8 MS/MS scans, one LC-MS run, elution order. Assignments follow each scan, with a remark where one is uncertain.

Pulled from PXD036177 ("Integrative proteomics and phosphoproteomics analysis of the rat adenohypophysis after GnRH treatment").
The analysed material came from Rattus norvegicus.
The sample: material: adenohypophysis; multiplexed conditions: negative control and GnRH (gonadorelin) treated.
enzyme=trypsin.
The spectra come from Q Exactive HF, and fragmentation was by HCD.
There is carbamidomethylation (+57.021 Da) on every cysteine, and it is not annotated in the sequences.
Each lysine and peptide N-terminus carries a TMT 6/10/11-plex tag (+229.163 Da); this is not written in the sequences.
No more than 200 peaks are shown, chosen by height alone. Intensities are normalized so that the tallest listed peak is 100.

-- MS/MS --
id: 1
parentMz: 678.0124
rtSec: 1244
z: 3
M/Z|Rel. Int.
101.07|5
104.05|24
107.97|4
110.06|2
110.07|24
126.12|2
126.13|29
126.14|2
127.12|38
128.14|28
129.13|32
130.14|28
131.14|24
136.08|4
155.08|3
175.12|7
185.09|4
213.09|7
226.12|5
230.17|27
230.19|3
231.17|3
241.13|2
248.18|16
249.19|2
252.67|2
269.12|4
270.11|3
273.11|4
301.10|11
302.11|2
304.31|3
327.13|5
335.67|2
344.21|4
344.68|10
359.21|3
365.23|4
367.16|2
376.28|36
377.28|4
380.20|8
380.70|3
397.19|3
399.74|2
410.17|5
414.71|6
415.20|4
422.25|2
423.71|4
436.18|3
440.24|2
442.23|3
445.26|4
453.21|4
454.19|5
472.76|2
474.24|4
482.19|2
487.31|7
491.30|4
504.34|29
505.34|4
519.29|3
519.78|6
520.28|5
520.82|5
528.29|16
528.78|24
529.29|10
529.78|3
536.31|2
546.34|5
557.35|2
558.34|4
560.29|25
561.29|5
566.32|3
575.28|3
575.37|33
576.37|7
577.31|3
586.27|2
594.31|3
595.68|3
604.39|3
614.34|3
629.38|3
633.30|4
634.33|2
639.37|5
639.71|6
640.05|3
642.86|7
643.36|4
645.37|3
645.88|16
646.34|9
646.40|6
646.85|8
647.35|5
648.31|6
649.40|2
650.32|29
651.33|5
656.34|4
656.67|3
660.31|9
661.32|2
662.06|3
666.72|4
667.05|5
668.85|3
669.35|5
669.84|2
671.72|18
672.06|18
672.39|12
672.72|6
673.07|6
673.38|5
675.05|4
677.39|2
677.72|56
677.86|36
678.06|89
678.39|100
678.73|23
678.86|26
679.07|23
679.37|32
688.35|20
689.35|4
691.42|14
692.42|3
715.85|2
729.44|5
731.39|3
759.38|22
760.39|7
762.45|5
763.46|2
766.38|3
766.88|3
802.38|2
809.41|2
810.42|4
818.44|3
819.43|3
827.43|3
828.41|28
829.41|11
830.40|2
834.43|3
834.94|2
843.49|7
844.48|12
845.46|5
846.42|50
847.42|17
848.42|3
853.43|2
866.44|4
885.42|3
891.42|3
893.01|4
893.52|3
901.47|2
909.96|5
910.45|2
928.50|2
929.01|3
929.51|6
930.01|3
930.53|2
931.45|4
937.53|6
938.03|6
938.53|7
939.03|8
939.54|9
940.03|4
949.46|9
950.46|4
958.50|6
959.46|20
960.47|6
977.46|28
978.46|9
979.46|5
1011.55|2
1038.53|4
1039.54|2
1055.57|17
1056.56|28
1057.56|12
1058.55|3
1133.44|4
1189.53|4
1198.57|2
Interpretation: NTDQASMPDNT[Dehydrated]AAQK 90%
Modifications: dehydration on T11
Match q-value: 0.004
Neutral mass: 2031.015 Da
Peak identities:
101.07,Imm-Q
104.05,Imm-M
126.12,reporter
126.13,reporter
127.12,reporter
128.14,reporter
129.13,reporter
130.14,reporter
131.14,reporter
155.08,internal-T[Dehydrated]A
185.09,internal-PD-CO
213.09,internal-PD
226.12,internal-T[Dehydrated]AA
230.17,whole tag
231.17,whole tag 13C
252.67,y2++
269.12,internal-NT[Dehydrated]A
327.13,internal-PDN
344.21,b1
365.23,y5++
376.28,y1
377.28,y1 13C
410.17,internal-PDNT[Dehydrated]
422.25,y6++
445.26,b2
487.31,y2-NH3
504.34,y2
505.34,y2 13C
519.29,y8-H2O++
519.78,y8-NH3++
520.28,y8-NH3++ 13C
528.29,y8++
558.34,y3-NH3
560.29,b3
561.29,b3 13C
575.37,y3
576.37,y3 13C
629.38,y4-NH3
688.35,b4
689.35,b4 13C
729.44,y5
731.39,a5
759.38,b5
760.39,b5 13C
828.41,b6-H2O
829.41,b6-H2O 13C
830.40,b6-H2O 13C2
843.49,y6
846.42,b6
847.42,b6 13C
848.42,b6 13C2
949.46,a7
950.46,a7 13C
977.46,b7
978.46,b7 13C
1055.57,y8
1189.53,b9

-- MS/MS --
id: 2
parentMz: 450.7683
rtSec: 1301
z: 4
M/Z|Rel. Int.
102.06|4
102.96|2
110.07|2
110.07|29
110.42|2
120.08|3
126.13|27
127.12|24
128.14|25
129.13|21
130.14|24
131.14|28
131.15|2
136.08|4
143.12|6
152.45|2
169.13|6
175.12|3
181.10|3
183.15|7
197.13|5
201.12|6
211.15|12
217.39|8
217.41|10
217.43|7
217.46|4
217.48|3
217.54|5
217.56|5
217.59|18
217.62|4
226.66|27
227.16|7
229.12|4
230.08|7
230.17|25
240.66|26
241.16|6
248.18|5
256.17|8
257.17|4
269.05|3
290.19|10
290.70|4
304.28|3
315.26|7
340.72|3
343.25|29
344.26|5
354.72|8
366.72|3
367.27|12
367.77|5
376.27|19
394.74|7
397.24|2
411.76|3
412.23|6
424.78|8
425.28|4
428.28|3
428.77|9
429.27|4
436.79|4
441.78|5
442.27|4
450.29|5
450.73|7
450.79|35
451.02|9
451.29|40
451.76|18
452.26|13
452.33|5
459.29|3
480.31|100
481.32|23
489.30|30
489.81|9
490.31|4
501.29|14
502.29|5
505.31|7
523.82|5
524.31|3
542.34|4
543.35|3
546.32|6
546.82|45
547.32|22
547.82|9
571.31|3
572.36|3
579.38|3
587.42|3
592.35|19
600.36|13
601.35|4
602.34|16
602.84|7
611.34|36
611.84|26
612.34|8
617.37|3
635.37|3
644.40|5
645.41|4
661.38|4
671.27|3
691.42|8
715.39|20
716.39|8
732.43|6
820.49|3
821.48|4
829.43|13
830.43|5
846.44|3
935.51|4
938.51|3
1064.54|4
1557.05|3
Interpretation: LHVEN[Deamidated]EDKK 99%
Modifications: deamidation on N5
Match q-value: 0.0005
Species: Rattus norvegicus
Neutral mass: 1799.044 Da
Peak identities:
102.06,Imm-E
110.07,Imm-H
126.13,reporter
127.12,reporter
128.14,reporter
129.13,reporter
130.14,reporter
131.14,reporter
131.15,reporter
201.12,internal-VE-CO
229.12,internal-VE
230.17,whole tag
240.66,b2++
241.16,b2++ 13C
290.19,b3++
290.70,b3++ 13C
315.26,a1
343.25,b1
344.26,b1 13C
354.72,b4++
367.27,y2++
367.77,y2++ 13C
376.27,y1
412.23,b5++
424.78,y3++
425.28,y3++ 13C
480.31,b2
481.32,b2 13C
489.30,y4++
489.81,y4++ 13C
490.31,y4++ 13C2
546.82,y5++
547.32,y5++ 13C
547.82,y5++ 13C2
579.38,b3
602.34,y6-H2O++
602.84,y6-H2O++ 13C
611.34,y6++
611.84,y6++ 13C
612.34,y6++ 13C2

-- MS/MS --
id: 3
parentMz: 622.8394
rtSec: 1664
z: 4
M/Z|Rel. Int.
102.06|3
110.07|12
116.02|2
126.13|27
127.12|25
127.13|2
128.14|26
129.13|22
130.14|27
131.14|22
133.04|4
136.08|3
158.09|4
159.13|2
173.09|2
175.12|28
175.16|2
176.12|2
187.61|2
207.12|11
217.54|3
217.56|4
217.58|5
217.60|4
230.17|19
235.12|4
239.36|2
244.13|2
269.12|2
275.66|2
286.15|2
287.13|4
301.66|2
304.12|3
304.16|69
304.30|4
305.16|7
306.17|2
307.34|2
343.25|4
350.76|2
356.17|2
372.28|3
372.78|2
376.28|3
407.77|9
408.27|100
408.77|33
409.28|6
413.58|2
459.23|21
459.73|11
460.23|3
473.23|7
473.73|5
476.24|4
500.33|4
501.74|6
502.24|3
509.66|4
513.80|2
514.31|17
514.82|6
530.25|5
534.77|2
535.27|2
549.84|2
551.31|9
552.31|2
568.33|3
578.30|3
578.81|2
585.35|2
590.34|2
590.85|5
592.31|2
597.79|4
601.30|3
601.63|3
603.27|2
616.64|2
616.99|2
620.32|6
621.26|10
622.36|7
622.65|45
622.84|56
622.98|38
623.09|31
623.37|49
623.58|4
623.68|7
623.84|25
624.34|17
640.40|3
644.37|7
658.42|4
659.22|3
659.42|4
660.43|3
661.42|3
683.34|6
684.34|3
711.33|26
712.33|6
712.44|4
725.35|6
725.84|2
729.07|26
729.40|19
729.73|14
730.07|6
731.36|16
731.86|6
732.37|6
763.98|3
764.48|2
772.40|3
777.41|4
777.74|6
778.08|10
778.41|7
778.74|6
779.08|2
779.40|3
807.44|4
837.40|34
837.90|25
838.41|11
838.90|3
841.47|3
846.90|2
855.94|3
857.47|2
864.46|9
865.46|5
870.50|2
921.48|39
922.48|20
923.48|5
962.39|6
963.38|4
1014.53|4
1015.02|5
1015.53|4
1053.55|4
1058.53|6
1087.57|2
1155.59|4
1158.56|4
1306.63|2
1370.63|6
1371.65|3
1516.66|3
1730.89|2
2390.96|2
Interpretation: IKDPDAAKPEDW[Oxidation]DER 45%; or IKDPDAAKP[Oxidation]EDWDER 25%
Neutral mass: 2487.328 Da
Peak identities (top candidate):
102.06,Imm-E
126.13,reporter
127.12,reporter
127.13,reporter
128.14,reporter
129.13,reporter
130.14,reporter
131.14,reporter
158.09,y1-NH3
175.12,y1
176.12,y1 13C
230.17,whole tag
286.15,y2-H2O
287.13,y2-NH3
304.16,y2
305.16,y2 13C
306.17,y2 13C2
343.25,b1
350.76,b2++
408.27,b3++
408.77,b3++ 13C
409.28,b3++ 13C2
509.66,b8+++
514.31,b5++
514.82,b5++ 13C
549.84,b6++
585.35,b7++
622.84,precursor++++
623.09,precursor++++ 13C
729.07,b13+++
729.40,b13+++ 13C
729.73,b13+++ 13C2
730.07,b13+++ 13C3
731.36,y10++
731.86,y10++ 13C
732.37,y10++ 13C2
763.98,b8++
764.48,b8++ 13C
837.40,y12++
837.90,y12++ 13C
838.41,y12++ 13C2
838.90,y12++ 13C3
962.39,y7
963.38,y7 13C

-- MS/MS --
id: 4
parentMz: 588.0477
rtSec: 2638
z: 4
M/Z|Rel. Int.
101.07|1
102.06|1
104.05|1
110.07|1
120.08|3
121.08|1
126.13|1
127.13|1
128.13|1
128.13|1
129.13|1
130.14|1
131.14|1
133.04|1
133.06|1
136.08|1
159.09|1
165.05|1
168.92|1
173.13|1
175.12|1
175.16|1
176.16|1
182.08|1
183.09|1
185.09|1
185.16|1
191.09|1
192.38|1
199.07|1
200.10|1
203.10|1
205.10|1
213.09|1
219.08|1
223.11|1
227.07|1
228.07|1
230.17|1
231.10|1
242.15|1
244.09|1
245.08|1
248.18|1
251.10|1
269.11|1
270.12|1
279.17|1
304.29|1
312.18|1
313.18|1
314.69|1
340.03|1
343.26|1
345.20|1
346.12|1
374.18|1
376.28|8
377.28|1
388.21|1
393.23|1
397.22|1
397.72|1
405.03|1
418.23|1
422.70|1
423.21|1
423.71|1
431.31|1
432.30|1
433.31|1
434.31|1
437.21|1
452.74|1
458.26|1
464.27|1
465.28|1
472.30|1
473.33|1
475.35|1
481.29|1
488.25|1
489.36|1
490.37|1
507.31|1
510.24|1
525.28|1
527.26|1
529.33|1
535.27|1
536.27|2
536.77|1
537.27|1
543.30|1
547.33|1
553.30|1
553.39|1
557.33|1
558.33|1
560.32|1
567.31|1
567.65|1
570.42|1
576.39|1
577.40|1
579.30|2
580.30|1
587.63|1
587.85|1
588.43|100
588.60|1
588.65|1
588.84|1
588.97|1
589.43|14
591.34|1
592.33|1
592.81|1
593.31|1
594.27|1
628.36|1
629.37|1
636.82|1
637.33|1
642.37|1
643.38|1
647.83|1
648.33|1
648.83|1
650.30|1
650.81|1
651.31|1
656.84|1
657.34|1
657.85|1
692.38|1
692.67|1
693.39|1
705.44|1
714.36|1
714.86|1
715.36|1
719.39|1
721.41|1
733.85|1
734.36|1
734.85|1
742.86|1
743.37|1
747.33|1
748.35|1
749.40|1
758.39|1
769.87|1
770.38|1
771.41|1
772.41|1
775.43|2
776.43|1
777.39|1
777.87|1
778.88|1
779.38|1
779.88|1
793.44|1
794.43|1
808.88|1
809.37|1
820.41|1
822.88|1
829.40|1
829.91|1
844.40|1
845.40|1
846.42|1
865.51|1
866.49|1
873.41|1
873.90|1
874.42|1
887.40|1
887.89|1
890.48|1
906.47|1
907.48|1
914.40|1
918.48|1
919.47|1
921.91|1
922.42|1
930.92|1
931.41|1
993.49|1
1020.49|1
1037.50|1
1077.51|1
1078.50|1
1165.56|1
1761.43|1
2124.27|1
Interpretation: unknown
Neutral mass: 2348.162 Da

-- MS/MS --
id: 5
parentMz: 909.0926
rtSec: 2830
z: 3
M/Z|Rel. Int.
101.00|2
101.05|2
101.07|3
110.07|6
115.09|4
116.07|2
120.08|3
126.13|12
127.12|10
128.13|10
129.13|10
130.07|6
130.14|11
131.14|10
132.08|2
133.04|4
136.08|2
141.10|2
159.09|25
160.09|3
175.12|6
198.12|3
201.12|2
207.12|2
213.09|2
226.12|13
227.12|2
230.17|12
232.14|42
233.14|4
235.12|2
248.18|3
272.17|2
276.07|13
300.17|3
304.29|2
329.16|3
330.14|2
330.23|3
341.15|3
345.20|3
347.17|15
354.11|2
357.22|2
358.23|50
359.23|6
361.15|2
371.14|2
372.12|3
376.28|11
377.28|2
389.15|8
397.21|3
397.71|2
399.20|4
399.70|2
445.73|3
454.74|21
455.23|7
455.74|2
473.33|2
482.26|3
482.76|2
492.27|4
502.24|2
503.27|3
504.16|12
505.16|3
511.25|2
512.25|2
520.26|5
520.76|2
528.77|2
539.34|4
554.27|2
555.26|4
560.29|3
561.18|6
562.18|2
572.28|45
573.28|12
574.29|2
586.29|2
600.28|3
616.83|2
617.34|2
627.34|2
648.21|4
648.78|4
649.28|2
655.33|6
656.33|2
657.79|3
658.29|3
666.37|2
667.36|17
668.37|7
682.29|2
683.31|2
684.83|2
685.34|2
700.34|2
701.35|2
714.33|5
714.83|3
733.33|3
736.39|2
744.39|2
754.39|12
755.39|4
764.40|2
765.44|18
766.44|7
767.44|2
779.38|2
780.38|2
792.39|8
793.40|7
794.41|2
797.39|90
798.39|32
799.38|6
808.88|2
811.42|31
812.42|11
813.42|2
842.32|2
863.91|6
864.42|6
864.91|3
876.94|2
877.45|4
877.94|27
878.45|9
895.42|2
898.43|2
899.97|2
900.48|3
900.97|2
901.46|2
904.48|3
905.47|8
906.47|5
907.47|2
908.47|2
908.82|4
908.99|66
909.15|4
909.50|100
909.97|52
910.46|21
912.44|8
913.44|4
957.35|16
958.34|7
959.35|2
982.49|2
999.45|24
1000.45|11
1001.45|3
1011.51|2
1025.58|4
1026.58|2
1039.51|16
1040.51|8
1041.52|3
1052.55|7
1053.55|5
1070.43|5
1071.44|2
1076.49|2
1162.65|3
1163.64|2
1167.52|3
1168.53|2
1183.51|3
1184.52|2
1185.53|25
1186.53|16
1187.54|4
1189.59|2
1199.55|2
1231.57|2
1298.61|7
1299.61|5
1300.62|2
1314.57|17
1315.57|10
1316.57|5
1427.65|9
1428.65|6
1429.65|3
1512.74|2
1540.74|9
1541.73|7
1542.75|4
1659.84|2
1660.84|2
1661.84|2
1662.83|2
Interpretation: QPPDSGPMCDLLWSDPQPQN[Deamidated]GR 99%
Modifications: deamidation on N20
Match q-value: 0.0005
Neutral mass: 2724.256 Da
Peak identities:
101.07,Imm-Q
126.13,reporter
127.12,reporter
128.13,reporter
129.13,reporter
130.14,reporter
131.14,reporter
133.04,Imm-C(cam)
159.09,Imm-W
160.09,Imm-W 13C
175.12,y1
198.12,internal-PQ-CO
213.09,internal-PD
226.12,internal-PQ
227.12,internal-PQ 13C
230.17,whole tag
232.14,y2
233.14,y2 13C
272.17,internal-LW-CO
276.07,internal-CD
300.17,internal-LW
329.16,y3-H2O
330.14,y3-NH3
330.23,a1
341.15,internal-DPQ
347.17,y3
358.23,b1
359.23,b1 13C
389.15,internal-CDL
399.20,y7++
399.70,y7++ 13C
502.24,internal-CDLL
504.16,internal-PMCD
505.16,internal-PMCD 13C
555.26,y5-NH3
572.28,y5
573.28,y5 13C
574.29,y5 13C2
667.36,b4
668.37,b4 13C
683.31,y6-NH3
700.34,y6
701.35,y6 13C
736.39,b5-H2O
754.39,b5
755.39,b5 13C
793.40,b6-H2O
794.41,b6-H2O 13C
797.39,y7
798.39,y7 13C
811.42,b6
812.42,b6 13C
813.42,b6 13C2
999.45,y9
1000.45,y9 13C
1011.51,a8
1039.51,b8
1040.51,b8 13C
1041.52,b8 13C2
1167.52,y10-H2O
1168.53,y10-H2O 13C
1185.53,y10
1186.53,y10 13C
1187.54,y10 13C2
1199.55,b9
1298.61,y11
1299.61,y11 13C
1300.62,y11 13C2
1314.57,b10
1315.57,b10 13C
1316.57,b10 13C2
1427.65,b11
1428.65,b11 13C
1429.65,b11 13C2
1512.74,a12
1540.74,b12
1541.73,b12 13C
1542.75,b12 13C2

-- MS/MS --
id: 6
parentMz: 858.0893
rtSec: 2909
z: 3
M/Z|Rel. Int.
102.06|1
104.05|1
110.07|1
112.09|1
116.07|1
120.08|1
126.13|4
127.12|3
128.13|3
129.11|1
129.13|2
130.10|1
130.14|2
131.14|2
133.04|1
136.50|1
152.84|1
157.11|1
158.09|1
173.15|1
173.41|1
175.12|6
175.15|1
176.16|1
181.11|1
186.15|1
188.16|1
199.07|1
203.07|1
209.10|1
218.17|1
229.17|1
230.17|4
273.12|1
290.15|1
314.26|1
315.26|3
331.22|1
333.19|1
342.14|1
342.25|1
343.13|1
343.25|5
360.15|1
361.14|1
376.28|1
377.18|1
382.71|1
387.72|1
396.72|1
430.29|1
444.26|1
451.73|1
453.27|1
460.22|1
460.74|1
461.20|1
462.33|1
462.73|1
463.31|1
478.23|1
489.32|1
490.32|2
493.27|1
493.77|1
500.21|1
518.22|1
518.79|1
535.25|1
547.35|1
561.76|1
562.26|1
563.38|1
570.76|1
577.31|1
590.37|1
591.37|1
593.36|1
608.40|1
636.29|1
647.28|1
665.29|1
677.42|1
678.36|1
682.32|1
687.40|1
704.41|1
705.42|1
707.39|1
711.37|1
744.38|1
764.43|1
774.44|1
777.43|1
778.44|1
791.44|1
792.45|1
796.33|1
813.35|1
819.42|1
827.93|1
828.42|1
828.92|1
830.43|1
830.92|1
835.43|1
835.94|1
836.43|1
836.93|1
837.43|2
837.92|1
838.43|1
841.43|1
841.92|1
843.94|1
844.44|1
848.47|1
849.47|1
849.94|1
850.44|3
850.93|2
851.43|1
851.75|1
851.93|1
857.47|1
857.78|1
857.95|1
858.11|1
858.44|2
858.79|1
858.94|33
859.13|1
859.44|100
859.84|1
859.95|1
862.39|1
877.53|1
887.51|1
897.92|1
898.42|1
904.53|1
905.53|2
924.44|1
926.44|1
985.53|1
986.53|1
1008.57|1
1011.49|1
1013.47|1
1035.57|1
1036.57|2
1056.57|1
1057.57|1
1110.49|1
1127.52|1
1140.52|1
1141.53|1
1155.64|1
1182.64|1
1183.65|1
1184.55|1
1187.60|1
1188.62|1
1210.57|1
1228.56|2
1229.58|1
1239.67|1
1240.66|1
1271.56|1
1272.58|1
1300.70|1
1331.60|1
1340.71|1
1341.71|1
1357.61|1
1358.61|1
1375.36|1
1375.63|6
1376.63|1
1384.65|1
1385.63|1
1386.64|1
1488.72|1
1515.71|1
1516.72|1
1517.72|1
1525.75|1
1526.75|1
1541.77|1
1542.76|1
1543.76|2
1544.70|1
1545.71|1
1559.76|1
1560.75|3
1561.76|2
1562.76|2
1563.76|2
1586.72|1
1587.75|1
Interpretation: TVYGGGCSEMLMAHAVTMLASR with an M+1 precursor 99%
Modifications: only the fixed ones
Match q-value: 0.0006
Species: Rattus norvegicus
Neutral mass: 2571.246 Da (M+1 peak)
Peak identities:
102.06,Imm-E
104.05,Imm-M
110.07,Imm-H
112.09,Imm-R-NH3
126.13,reporter
127.12,reporter
128.13,reporter
129.11,Imm-R
129.13,reporter
130.14,reporter
131.14,reporter
133.04,Imm-C(cam)
157.11,y1-H2O
158.09,y1-NH3
175.12,y1
230.17,whole tag
331.22,b1
333.19,y3
430.29,b2
493.27,y9++
493.77,y9++ 13C
577.31,y5
678.36,y6
707.39,b5
777.43,y7
848.47,y8
849.47,y8 13C
851.75,precursor-H2O+++
862.39,b14++
897.92,b15++
898.42,b15++ 13C
924.44,b7
985.53,y9
986.53,y9 13C
1056.57,y10
1057.57,y10 13C
1140.52,b9
1141.53,b9 13C
1187.60,y11
1271.56,b10
1300.70,y12
1384.65,b11
1542.76,y14-H2O
1543.76,y14-H2O 13C
1586.72,b13

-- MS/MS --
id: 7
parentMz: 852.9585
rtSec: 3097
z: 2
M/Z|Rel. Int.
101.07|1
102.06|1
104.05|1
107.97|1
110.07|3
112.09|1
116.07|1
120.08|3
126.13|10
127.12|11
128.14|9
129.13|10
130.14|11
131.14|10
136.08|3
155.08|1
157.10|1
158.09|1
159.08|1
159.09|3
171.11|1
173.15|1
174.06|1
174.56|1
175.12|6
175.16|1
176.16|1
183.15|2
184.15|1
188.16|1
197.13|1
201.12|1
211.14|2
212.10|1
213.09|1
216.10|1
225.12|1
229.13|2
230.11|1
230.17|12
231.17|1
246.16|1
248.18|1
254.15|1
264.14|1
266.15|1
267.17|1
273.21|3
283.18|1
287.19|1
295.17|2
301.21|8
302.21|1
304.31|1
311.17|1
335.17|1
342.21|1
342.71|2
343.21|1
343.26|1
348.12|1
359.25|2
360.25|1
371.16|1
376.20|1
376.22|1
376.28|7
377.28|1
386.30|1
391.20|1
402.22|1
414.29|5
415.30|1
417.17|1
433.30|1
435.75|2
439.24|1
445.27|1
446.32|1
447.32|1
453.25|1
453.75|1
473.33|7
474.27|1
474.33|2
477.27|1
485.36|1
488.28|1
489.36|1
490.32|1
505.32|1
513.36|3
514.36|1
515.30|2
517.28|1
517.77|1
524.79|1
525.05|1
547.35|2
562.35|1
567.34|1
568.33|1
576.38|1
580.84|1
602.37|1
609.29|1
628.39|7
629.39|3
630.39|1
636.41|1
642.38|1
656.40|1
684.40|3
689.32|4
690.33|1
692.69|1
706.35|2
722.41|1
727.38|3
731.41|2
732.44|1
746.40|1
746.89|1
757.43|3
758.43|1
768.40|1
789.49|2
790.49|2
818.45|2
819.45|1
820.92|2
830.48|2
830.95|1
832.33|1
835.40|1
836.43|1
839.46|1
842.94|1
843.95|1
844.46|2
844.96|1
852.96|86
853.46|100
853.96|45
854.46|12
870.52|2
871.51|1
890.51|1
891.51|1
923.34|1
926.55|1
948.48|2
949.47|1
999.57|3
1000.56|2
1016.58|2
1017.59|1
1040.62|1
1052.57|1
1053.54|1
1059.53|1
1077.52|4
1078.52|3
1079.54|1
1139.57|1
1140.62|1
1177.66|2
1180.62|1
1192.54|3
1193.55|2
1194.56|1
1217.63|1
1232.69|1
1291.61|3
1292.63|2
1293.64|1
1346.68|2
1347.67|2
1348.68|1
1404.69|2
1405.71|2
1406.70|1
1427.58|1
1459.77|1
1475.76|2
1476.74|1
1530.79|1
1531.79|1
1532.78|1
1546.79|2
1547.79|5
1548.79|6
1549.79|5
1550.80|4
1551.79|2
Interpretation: ALVDELEW[Dioxidation]EIAR 90%
Modifications: dioxidation on W8
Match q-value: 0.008
Species: Rattus norvegicus
Neutral mass: 1703.902 Da
Peak identities:
102.06,Imm-E
112.09,Imm-R-NH3
126.13,reporter
127.12,reporter
128.14,reporter
129.13,reporter
130.14,reporter
131.14,reporter
158.09,y1-NH3
159.09,Imm-W
175.12,y1
229.13,y2-NH3
230.17,whole tag
231.17,whole tag 13C
246.16,y2
273.21,a1
301.21,b1
302.21,b1 13C
342.21,y3-NH3
359.25,y3
360.25,y3 13C
386.30,a2
414.29,b2
415.30,b2 13C
485.36,a3
488.28,y4
513.36,b3
514.36,b3 13C
628.39,b4
629.39,b4 13C
630.39,b4 13C2
689.32,y5-NH3
690.33,y5-NH3 13C
706.35,y5
757.43,b5
835.40,y6
843.95,precursor-H2O++
844.46,precursor-NH3++
844.96,precursor-NH3++ 13C
852.96,precursor++
853.46,precursor++ 13C
853.96,precursor++ 13C2
854.46,precursor++ 13C3
870.52,b6
948.48,y7
999.57,b7
1059.53,y8-H2O
1077.52,y8
1078.52,y8 13C
1192.54,y9
1217.63,b8
1291.61,y10
1346.68,b9
1347.67,b9 13C
1348.68,b9 13C2
1404.69,y11
1405.71,y11 13C
1406.70,y11 13C2
1459.77,b10
1530.79,b11
1531.79,b11 13C
1532.78,b11 13C2

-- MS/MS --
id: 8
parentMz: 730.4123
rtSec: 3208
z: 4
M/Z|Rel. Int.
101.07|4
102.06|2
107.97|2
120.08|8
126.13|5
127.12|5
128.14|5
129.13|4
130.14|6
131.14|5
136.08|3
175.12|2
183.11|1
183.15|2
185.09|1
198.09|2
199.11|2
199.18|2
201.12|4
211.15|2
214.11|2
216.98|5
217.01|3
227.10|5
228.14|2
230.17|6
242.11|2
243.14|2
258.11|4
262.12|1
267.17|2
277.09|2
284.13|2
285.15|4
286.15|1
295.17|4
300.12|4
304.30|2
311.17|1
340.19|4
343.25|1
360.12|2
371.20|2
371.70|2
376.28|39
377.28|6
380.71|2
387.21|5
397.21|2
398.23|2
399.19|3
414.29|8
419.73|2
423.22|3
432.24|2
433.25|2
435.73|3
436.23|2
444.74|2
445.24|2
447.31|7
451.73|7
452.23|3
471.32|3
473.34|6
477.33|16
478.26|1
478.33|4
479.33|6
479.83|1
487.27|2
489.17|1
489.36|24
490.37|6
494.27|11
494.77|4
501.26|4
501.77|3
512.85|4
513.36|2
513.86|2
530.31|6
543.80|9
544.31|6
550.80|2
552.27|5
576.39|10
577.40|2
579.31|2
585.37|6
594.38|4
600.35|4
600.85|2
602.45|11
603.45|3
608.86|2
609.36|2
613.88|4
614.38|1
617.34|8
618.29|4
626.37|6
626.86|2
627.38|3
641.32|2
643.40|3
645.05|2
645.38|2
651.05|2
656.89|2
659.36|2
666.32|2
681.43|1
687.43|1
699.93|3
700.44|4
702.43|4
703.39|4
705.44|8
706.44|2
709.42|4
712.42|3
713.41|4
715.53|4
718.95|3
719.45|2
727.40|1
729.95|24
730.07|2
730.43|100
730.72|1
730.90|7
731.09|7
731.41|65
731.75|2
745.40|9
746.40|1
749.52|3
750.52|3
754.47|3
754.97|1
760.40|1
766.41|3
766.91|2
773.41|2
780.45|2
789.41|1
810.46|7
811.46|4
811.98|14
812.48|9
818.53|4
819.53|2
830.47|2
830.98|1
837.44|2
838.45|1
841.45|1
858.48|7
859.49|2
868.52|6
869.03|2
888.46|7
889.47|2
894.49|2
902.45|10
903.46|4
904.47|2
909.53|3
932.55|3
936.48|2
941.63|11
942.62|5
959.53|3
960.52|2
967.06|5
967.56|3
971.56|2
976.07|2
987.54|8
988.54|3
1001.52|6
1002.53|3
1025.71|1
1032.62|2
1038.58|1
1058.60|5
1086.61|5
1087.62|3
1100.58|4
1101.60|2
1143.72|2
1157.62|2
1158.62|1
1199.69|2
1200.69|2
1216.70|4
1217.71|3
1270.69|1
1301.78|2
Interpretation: LNSN[Deamidated]TQVVLLSATMPSDVLEVTK 50%; or LN[Deamidated]SNTQVVLLSATMPSDVLEVTK 45%
Neutral mass: 2917.620 Da
Peak identities (top candidate):
101.07,Imm-Q
102.06,Imm-E
126.13,reporter
127.12,reporter
128.14,reporter
129.13,reporter
130.14,reporter
131.14,reporter
230.17,whole tag
300.12,internal-PSD
343.25,b1
376.28,y1
377.28,y1 13C
399.19,internal-PSDV
477.33,y2
478.33,y2 13C
576.39,y3
577.40,y3 13C
600.35,y9-NH3++
600.85,y9-NH3++ 13C
608.86,y9++
609.36,y9++ 13C
641.32,internal-PSDVLE
659.36,b4
687.43,y4-H2O
705.44,y4
706.44,y4 13C
760.40,b5
818.53,y5
819.53,y5 13C
888.46,b6
889.47,b6 13C
987.54,b7
988.54,b7 13C
1032.62,y7
1086.61,b8
1087.62,b8 13C
1199.69,b9
1200.69,b9 13C
1216.70,y9
1217.71,y9 13C